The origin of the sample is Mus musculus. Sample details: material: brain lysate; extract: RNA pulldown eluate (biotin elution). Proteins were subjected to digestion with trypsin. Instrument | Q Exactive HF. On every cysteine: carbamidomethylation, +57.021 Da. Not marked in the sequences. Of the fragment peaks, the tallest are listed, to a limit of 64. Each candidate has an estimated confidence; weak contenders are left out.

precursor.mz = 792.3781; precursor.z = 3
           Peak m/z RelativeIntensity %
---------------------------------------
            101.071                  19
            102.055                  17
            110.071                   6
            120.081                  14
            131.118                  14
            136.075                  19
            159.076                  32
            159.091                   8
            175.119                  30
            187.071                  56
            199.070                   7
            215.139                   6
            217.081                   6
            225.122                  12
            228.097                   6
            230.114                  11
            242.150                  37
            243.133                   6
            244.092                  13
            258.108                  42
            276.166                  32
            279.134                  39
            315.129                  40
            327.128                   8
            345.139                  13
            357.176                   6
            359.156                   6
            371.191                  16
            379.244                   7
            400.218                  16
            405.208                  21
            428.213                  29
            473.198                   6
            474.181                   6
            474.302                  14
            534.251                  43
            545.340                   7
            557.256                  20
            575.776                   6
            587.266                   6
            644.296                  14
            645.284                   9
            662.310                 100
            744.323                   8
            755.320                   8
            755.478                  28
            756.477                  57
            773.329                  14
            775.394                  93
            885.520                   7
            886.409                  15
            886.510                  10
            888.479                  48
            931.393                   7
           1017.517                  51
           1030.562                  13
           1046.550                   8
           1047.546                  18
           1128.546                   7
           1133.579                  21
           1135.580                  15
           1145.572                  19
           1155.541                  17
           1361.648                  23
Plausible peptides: {"DAAGLESQ[+0.9840]LQDTQELLQEETR": "95%"}
PTMs: deamidation on Q8
Monoisotopic mass: 2374.1136 Da
Error: -0.5 ppm
Backbone bonds with an ion: 17 of 20
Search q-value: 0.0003
Observed mass: 2374.112 Da
Stretches of unproven order: D1-A2, S7-Q8, D11-T12
Explained peaks:
175.119,y1
276.166,y2
405.208,y3
534.251,y4
662.310,y5
775.394,y6
888.479,y7
1017.517,y8
1145.572,y9
1361.648,y11
187.071,b2
258.108,b3
315.129,b4
428.213,b5
557.256,b6
773.329,b8
886.409,b9
645.284,y5-NH3
1128.546,y9-NH3
755.320,b8-H2O
159.076,a2
230.114,a3
400.218,a5
199.070,internal ES-H2O
215.139,internal LE-CO
217.081,internal ES
225.122,internal LE-H2O
242.150,internal LQ
243.133,internal LE
244.092,internal QD
327.128,internal QDT-H2O
345.139,internal QDT
357.176,internal LQD
359.156,internal TQE
371.191,internal Q[+0.9840]LQ
473.198,internal QDTQ
474.181,internal DTQE
101.071,imm. Q
102.055,imm. E